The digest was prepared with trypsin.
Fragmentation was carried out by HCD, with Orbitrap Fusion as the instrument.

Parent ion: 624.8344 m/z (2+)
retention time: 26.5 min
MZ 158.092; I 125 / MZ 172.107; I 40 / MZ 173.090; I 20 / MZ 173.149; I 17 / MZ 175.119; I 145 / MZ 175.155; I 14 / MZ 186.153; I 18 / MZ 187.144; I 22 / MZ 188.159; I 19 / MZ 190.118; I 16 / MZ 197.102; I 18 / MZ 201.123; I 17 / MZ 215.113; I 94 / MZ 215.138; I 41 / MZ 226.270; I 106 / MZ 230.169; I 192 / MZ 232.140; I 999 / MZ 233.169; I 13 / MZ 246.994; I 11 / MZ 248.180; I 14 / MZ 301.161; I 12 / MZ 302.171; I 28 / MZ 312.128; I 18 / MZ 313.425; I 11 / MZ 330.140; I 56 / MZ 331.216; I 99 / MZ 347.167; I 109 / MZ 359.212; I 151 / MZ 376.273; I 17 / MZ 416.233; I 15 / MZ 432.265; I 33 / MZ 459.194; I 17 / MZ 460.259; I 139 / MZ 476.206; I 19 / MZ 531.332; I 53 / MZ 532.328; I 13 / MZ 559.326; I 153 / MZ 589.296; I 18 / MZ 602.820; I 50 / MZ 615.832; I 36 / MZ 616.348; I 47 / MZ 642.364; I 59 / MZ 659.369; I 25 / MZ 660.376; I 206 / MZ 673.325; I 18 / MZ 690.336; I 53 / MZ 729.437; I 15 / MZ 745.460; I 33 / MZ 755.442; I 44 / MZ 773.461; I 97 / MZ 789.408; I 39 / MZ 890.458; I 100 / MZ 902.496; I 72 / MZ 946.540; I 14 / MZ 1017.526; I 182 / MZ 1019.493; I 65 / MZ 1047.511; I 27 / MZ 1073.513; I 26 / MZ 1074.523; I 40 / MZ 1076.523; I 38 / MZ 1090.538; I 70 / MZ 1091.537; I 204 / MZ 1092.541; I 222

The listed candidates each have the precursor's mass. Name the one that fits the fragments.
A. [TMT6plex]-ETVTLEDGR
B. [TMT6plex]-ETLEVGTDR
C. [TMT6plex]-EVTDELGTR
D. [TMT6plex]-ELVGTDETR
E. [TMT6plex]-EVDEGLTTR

Best fit: A
Matches (b and y ions) = 15 for A, 5 for B, 5 for C, 4 for D and 3 for E.

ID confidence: 99%
Assignments:
158.09: y1-NH3
175.12: y1
187.14: internal-TL-CO
201.12: internal-TV
215.11: y2-NH3
215.14: internal-TL
230.17: whole tag
232.14: y2
302.17: internal-TVT
330.14: y3-NH3
331.22: a1
347.17: y3
359.21: b1
432.27: a2
460.26: b2
476.21: y4
531.33: a3
559.33: b3
589.30: y5
615.83: prec-H2O++
642.36: b4-H2O
660.38: b4
690.34: y6
745.46: a5
755.44: b5-H2O
773.46: b5
789.41: y7
890.46: y8
902.50: b6
1017.53: b7